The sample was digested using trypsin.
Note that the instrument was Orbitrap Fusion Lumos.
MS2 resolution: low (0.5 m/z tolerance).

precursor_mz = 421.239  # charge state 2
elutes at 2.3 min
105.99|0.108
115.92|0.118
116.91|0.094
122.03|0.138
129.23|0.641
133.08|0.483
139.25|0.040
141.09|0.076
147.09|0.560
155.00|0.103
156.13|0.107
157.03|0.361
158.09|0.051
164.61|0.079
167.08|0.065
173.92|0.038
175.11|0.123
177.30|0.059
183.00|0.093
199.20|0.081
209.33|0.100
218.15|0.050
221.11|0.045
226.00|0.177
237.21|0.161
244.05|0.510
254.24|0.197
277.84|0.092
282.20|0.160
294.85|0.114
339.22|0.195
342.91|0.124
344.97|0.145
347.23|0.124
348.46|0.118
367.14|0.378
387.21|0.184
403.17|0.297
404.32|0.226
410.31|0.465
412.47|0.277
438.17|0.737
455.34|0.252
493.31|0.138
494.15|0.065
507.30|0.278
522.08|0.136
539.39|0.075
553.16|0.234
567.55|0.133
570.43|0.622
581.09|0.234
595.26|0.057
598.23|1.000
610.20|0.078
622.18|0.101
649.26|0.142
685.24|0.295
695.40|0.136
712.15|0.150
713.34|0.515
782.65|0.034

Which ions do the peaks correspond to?
147.09 (y1 +K), 244.05 (y2 +P), 685.24 (y6), 367.14 (b3 +RPI), 438.17 (b4 +A), 598.23 (b5 +C(+57.02)), 695.40 (b6 +P), 339.22 (a3), 226.00 (a2 or y2-18)

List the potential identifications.
- RPIAC(+57.02)PK, 0.99

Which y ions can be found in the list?
y1, y2 and y6.

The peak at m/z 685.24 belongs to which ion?
The annotation at m/z 685.24 is y6, which stands for the last 6 residues (PIACPK), charge 1+.